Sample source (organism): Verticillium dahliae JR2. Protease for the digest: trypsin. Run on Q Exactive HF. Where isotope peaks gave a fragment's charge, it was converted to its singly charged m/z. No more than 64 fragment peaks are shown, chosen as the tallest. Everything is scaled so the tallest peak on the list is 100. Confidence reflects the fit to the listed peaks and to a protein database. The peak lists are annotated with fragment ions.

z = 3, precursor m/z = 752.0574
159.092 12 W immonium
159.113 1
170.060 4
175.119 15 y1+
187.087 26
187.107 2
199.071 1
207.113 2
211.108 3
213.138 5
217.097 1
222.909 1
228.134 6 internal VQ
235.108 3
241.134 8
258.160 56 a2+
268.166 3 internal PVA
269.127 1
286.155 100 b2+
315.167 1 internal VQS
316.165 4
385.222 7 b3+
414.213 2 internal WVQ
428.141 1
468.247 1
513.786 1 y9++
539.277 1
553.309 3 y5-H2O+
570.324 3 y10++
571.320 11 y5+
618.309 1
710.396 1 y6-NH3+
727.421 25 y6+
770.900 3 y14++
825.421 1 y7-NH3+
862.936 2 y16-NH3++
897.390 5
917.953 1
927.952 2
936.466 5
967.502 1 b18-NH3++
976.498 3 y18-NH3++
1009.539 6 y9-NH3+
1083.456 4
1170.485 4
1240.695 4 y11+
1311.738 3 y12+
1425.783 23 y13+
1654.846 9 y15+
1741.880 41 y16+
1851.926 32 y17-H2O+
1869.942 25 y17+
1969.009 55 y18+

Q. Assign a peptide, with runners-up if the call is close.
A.
1. VWVQSNDNATIAIDRPVAER [95%]